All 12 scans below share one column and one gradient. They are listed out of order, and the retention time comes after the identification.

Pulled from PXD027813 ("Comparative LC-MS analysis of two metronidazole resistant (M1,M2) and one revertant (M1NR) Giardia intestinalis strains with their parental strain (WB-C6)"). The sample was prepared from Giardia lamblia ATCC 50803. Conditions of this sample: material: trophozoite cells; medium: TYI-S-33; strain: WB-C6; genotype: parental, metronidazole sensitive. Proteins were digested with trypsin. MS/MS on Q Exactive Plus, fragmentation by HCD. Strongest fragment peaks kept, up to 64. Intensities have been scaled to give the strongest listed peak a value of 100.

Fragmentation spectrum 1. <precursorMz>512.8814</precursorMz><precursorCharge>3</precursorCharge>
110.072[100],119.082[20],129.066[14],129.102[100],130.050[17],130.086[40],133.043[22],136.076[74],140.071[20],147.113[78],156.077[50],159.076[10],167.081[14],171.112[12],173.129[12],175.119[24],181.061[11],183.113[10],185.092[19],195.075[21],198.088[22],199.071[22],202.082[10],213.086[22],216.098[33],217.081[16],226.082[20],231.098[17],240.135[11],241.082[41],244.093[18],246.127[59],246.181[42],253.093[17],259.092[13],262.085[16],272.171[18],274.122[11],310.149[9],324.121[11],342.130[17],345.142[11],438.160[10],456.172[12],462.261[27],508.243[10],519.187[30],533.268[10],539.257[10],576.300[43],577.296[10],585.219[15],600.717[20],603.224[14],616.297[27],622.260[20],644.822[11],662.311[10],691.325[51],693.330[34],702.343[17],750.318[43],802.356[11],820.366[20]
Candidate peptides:
1) EETNENEDNSEVK 99%
Matched peaks:
- y1-H2O+, 129.10
- y1+, 147.11
- y6+, 691.33
- y5+, 576.30
- y2+, 246.18
- b2-H2O+, 241.08
- y1-NH3+, 130.09
- y4+, 462.26
- y7+, 820.37
- b3-H2O+, 342.13
- a2+, 231.10
- b5-H2O+, 585.22
- b5+, 603.22
- b2+, 259.09
- b4-H2O+, 456.17
- internal-ETN, 345.14
- y7-H2O+, 802.36
RT (min): 13.4

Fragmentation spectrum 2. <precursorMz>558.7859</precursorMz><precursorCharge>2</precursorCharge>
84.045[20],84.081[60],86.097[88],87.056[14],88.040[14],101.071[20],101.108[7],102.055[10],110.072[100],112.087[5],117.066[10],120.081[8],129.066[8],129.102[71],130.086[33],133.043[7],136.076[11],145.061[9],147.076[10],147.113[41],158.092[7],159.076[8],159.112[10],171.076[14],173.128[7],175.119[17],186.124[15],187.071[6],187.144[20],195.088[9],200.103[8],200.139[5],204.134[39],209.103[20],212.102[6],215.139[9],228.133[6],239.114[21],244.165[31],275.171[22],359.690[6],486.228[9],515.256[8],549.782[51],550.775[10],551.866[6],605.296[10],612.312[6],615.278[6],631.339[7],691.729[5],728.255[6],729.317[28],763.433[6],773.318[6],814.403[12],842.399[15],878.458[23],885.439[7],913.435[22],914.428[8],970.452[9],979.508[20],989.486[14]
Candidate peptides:
1) RVDDENLAGK 99%
Matched peaks:
- Imm-L/I, 86.10
- y1-H2O+, 129.10
- Imm-K-NH3, 84.08
- parent-H2O++, 549.78
- y1+, 147.11
- y2+, 204.13
- y1-NH3+, 130.09
- b6+, 729.32
- y3+, 275.17
- b8+, 913.44
- Imm-E-H2O, 84.05
- b7+, 842.40
- y2-H2O+, 186.12
- Imm-D, 88.04
- Imm-N, 87.06
- a7+, 814.40
- Imm-E, 102.06
- b4+, 486.23
- b9+, 970.45
- a8+, 885.44
- Imm-K, 101.11
- y6+, 631.34
- b5+, 615.28
- Imm-R-NH3, 112.09
RT (min): 15.3

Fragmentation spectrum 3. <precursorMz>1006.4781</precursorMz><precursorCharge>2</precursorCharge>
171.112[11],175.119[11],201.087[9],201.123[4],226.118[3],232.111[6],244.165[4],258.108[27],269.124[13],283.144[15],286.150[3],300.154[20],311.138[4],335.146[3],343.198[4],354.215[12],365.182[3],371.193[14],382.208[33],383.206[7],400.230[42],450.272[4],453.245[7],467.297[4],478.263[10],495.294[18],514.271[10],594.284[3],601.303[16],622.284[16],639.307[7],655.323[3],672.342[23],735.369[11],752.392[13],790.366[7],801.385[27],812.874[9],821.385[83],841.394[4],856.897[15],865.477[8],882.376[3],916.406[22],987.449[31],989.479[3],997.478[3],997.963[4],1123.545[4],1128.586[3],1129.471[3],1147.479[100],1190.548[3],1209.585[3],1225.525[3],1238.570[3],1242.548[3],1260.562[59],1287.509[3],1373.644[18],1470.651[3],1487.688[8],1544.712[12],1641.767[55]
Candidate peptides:
1) IGEAPGNLIC[Carbamidomethyl]ADEASNPGAR 99%
Matched peaks:
- y11+, 1147.48
- y16++, 821.39
- y12+, 1260.56
- y16+, 1641.77
- y4+, 400.23
- internal-PGNL, 382.21
- y10+, 987.45
- y8+, 801.39
- internal-GEA, 258.11
- y7+, 672.34
- y9+, 916.41
- b3+, 300.15
- y13+, 1373.64
- internal-PGNLI, 495.29
- y6+, 601.30
- b7-NH3+, 622.28
- y17++, 856.90
- b4+, 371.19
- internal-PGN, 269.12
- b8+, 752.39
- y15+, 1544.71
- b8-NH3+, 735.37
- b2+, 171.11
- y1+, 175.12
- y5+, 514.27
- y16-NH3++, 812.87
- internal-EA, 201.09
- b9+, 865.48
- y14+, 1487.69
- b7+, 639.31
- y4-NH3+, 383.21
- a4+, 343.20
- parent-NH3++, 997.96
- parent-H2O++, 997.48
- internal-PGNLIC[Carbamidomethyl], 655.32
- y11-H2O+, 1129.47
- y14-NH3+, 1470.65
- y12-H2O+, 1242.55
- internal-APG, 226.12
- y3-NH3+, 286.15
RT (min): 62.3

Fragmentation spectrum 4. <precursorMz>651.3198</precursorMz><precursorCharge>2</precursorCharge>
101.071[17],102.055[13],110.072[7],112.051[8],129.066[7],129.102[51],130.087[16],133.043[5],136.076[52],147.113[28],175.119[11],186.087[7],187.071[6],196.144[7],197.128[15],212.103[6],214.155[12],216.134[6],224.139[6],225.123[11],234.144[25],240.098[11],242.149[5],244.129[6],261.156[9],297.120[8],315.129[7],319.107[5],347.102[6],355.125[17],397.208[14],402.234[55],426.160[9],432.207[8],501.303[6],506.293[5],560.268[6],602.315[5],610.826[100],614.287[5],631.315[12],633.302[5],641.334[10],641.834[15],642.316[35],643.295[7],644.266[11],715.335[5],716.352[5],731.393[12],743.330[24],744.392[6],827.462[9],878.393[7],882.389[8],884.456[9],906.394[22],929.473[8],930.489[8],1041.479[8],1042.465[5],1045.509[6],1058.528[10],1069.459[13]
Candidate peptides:
1) QQDAQTEVPGTK 99%
Matched peaks:
- y4+, 402.23
- y1-H2O+, 129.10
- parent-H2O++, 642.32
- y1+, 147.11
- b3-NH3+, 355.13
- a1+, 101.07
- y1-NH3+, 130.09
- Imm-E, 102.06
- y7+, 731.39
- b2-NH3+, 240.10
- b4-NH3+, 426.16
- y9+, 930.49
- b8-H2O+, 882.39
- internal-QDA, 315.13
- y10+, 1045.51
- y5+, 501.30
Likely co-fragmented peptide: RDEENVYYSK/2 at m/z 651.80, with y2+ 234.14, y3+ 397.21, y4+ 560.27, b5+ 644.27, b6+ 743.33, b7+ 906.39, b8+ 1069.46
RT (min): 21.6

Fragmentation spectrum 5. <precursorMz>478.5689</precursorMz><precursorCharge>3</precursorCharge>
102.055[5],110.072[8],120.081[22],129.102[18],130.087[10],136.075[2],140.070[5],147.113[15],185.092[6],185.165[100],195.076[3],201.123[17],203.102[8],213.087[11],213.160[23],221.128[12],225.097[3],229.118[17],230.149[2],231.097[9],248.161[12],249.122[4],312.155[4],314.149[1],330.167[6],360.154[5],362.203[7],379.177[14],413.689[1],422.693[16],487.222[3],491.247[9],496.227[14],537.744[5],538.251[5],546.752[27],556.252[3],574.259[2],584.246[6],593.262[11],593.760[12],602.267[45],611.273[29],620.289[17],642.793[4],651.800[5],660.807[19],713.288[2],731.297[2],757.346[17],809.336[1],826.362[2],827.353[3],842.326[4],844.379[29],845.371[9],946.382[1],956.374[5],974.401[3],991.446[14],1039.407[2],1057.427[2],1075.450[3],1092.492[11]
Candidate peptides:
1) IVETFSHEENTK 99%
Matched peaks:
- a2+, 185.17
- y10++, 611.27
- y7+, 844.38
- y9++, 546.75
- b2+, 213.16
- Imm-F, 120.08
- y11++, 660.81
- y1-H2O+, 129.10
- internal-VE, 229.12
- y6+, 757.35
- internal-VE-CO, 201.12
- y5+, 620.29
- y7++, 422.69
- y1+, 147.11
- y6++, 379.18
- y8+, 991.45
- y8++, 496.23
- internal-TF-CO, 221.13
- y2+, 248.16
- internal-ET-H2O, 213.09
- y9+, 1092.49
- y1-NH3+, 130.09
- internal-ET, 231.10
- y4+, 491.25
- Imm-H, 110.07
- internal-ET-CO, 203.10
- y3+, 362.20
- internal-VET, 330.17
- y9-H2O++ M+1, 538.25
- Imm-E, 102.06
- y11-H2O++, 651.80
- y9-H2O++, 537.74
- internal-TF, 249.12
- internal-VET-H2O, 312.16
- y8-H2O++, 487.22
- y7-NH3+, 827.35
- internal-SH, 225.10
- y2-H2O+, 230.15
- y7-H2O+, 826.36
- y7-H2O++, 413.69
RT (min): 27.3

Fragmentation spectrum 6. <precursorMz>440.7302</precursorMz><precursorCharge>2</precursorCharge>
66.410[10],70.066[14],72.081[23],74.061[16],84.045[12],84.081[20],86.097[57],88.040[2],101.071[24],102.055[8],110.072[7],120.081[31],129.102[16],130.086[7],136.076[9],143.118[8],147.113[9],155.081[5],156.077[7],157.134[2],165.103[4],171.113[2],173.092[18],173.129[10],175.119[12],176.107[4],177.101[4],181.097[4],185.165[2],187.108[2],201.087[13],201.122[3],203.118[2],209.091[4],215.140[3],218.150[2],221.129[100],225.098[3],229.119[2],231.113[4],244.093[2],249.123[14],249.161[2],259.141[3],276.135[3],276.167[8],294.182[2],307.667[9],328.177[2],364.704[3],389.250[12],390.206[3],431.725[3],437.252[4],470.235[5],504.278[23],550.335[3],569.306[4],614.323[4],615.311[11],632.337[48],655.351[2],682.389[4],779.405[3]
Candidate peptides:
1) TFQDITR 99%
Matched peaks:
- a2+, 221.13
- Imm-L/I, 86.10
- y5+, 632.34
- Imm-F, 120.08
- Imm-Q, 101.07
- y4+, 504.28
- a1+, 74.06
- b2+, 249.12
- y1+, 175.12
- y3+, 389.25
- Imm-Q-NH3, 84.05
- y5-NH3+, 615.31
- y5-H2O++, 307.67
- y2+, 276.17
- y5-H2O+, 614.32
- b2-H2O+, 231.11
- internal-DI-CO, 201.12
- y6+, 779.41
- internal-FQ, 276.14
- parent-H2O++, 431.73
- internal-IT, 215.14
- y6++, 390.21
- y2-NH3+, 259.14
- Imm-D, 88.04
- internal-DI, 229.12
- internal-QD, 244.09
RT (min): 33.1

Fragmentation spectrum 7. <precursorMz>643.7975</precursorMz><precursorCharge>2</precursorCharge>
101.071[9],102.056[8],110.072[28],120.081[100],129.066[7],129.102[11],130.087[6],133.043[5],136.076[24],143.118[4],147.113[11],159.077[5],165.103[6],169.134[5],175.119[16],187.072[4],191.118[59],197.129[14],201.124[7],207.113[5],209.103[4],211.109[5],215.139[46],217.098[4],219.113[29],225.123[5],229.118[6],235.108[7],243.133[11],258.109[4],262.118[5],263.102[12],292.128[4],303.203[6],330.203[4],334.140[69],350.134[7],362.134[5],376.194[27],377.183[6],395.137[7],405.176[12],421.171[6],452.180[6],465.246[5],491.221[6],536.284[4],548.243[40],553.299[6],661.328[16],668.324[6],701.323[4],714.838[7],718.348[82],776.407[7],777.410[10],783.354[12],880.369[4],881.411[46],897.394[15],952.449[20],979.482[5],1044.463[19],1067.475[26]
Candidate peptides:
1) EIFNDDSYGVK 99%
Matched peaks:
- Imm-F, 120.08
- a2+, 215.14
- Imm-Y, 136.08
- y9+, 1044.46
- y8+, 897.39
- y7+, 783.35
- b2+, 243.13
- y1-H2O+, 129.10
- y1+, 147.11
- a1+, 102.06
- y6+, 668.32
- y3+, 303.20
- y5+, 553.30
- y1-NH3+, 130.09
- b2-H2O+, 225.12
- y8-NH3+, 880.37
RT (min): 56.4

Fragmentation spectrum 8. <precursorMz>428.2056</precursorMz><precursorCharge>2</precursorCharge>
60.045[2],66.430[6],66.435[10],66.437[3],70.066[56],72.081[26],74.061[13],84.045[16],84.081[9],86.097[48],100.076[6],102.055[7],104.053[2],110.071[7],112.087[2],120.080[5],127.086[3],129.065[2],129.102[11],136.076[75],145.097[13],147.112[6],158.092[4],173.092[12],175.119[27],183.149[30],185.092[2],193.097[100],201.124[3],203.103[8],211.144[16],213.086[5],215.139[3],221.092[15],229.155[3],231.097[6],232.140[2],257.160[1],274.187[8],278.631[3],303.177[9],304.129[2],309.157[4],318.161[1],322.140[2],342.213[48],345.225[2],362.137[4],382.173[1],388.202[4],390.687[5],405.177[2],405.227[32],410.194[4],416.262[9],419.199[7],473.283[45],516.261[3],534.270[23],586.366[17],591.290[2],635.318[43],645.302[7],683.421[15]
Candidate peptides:
1) GYTEMVR 99%
Matched peaks:
- a2+, 193.10
- Imm-Y, 136.08
- y5+, 635.32
- y3+, 405.23
- y1+, 175.12
- Imm-V, 72.08
- y4+, 534.27
- Imm-E-H2O, 84.05
- b2+, 221.09
- Imm-T, 74.06
- internal-TE-CO, 203.10
- y2+, 274.19
- Imm-E, 102.06
- parent-H2O++, 419.20
- internal-TE, 231.10
- internal-TE-H2O, 213.09
- y6-H2O++, 390.69
- y1-NH3+, 158.09
- y5-H2O++, 309.16
- internal-TEM, 362.14
- y3-NH3+, 388.20
- y4-H2O+, 516.26
- Imm-R-NH3, 112.09
- b3-H2O+, 304.13
- b3+, 322.14
- Imm-M, 104.05
- y2-NH3+, 257.16
- y5++, 318.16
Likely co-fragmented peptide: ATPLGAVAR/2 at m/z 428.26, with b2+ 173.09, y3+ 345.23, y4+ 416.26, y5+ 473.28, y6+ 586.37, y7+ 683.42
RT (min): 32.0

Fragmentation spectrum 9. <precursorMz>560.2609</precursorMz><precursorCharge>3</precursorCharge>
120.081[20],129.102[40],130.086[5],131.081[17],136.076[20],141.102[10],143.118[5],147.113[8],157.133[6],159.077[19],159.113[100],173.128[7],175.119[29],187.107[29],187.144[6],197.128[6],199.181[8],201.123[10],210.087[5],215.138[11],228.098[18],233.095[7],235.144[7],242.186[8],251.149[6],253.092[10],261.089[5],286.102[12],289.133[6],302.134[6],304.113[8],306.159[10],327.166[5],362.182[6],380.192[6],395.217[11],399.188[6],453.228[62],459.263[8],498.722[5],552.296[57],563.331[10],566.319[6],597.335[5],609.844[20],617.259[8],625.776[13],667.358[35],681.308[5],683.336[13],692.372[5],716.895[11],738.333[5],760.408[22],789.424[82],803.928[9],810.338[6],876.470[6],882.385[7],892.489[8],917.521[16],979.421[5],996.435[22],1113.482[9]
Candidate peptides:
1) SVEIHDSNNMVFMR 99%
Matched peaks:
- a2+, 159.11
- y3+, 453.23
- y4+, 552.30
- b2+, 187.11
- y1+, 175.12
- b9+, 996.44
- Imm-F, 120.08
- y5+, 683.34
- y10++, 625.78
- y2+, 306.16
- internal-HD, 253.09
- y9+, 1113.48
- y10-NH3++, 617.26
- internal-EIH, 380.19
- y2-NH3+, 289.13
- internal-IH, 251.15
- internal-EIH-H2O, 362.18
- b9++, 498.72
Likely co-fragmented peptide: ASSVDSTLKPEAVFAR/3 at m/z 559.96, with b2+ 159.08, y5+ 563.33, y6+ 692.37, y7+ 789.42, y8+ 917.52
RT (min): 57.9

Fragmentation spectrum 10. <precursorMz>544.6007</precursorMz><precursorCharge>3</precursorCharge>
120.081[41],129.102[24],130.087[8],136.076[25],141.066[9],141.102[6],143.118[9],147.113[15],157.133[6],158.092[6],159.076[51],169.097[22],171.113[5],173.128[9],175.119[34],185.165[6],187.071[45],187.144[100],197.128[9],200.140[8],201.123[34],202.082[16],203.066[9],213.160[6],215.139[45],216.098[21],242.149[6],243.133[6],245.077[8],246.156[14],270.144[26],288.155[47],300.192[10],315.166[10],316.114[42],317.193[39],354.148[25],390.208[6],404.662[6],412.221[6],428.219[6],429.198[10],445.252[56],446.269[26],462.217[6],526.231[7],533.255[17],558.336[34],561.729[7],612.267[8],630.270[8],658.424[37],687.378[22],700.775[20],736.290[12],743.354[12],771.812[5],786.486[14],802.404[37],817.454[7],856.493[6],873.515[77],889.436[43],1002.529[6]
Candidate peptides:
1) DAEISNLSDELQAAR 99%
Matched peaks:
- y4+, 445.25
- a2+, 159.08
- b2+, 187.07
- y8+, 889.44
- b3+, 316.11
- y3+, 317.19
- y7+, 802.40
- y5+, 558.34
- y1+, 175.12
- y6+, 687.38
- y2+, 246.16
- b7+, 743.35
- b4+, 429.20
- internal-ISN, 315.17
- b6-H2O+, 612.27
- b6+, 630.27
- y1-NH3+, 158.09
- y9+, 1002.53
RT (min): 76.8

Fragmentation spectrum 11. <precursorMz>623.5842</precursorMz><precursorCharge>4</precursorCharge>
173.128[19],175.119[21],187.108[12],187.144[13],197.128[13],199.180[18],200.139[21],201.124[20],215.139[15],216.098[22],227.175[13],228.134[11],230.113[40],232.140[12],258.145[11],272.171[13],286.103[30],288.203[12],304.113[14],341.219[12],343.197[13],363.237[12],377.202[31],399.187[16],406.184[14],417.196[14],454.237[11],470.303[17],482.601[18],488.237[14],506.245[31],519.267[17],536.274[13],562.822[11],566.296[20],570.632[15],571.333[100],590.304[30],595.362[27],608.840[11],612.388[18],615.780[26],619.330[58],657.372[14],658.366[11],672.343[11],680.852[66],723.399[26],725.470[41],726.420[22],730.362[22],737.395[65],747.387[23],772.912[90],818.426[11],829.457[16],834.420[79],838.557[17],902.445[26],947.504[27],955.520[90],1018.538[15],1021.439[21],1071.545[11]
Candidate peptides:
1) TQLLLDRDPHGNIAISQIETEK 99%
Matched peaks:
- b8+, 955.52
- b14++, 772.91
- y7+, 834.42
- b12++, 680.85
- b13++, 737.40
- y5+, 619.33
- b2+, 230.11
- y4+, 506.25
- y3+, 377.20
- internal-PHGNIA, 590.30
- y8+, 947.50
- y6+, 747.39
- y6-NH3+, 730.36
- internal-SQ, 216.10
- internal-NI-CO, 200.14
- internal-IS, 201.12
- internal-IS-CO, 173.13
- internal-LL-CO, 199.18
- internal-PHGNI, 519.27
- b15++, 829.46
- y9+, 1018.54
- y4-H2O+, 488.24
- internal-PHGN, 406.18
- b3+, 343.20
- internal-LL, 227.18
- y2-H2O+, 258.15
- internal-NI, 228.13
- b12-NH3++, 672.34
- b12+++, 454.24
RT (min): 67.2

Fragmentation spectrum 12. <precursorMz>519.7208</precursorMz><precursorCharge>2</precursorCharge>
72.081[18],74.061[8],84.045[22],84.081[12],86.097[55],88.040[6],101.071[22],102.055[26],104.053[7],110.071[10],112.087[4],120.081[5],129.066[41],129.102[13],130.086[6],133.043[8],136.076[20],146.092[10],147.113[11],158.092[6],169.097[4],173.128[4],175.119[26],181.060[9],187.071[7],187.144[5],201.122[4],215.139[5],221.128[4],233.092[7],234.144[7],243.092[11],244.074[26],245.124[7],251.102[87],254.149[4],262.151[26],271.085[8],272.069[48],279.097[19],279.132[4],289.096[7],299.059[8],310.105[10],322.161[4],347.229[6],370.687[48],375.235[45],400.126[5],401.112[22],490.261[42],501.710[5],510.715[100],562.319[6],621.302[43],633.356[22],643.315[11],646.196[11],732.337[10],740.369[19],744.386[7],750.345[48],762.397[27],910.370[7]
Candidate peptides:
1) QC[Carbamidomethyl]EMDLSR 99%
Matched peaks:
- parent-H2O++, 510.72
- Imm-L/I, 86.10
- b2-NH3+, 272.07
- y6+, 750.35
- y3+, 375.24
- y5+, 621.30
- y4+, 490.26
- Imm-E, 102.06
- y1+, 175.12
- y2+, 262.15
- b3-NH3+, 401.11
- Imm-E-H2O, 84.05
- a1+, 101.07
- b5-H2O+, 646.20
- y6-H2O+, 732.34
- Imm-C(cam), 133.04
- b2-H2O+, 271.09
- Imm-M, 104.05
- b2+, 289.10
- y7+, 910.37
- y2-NH3+, 245.12
- y1-NH3+, 158.09
- Imm-D, 88.04
- b3-H2O+, 400.13
- internal-LS-CO, 173.13
- internal-LS, 201.12
- Imm-R-NH3, 112.09
RT (min): 30.6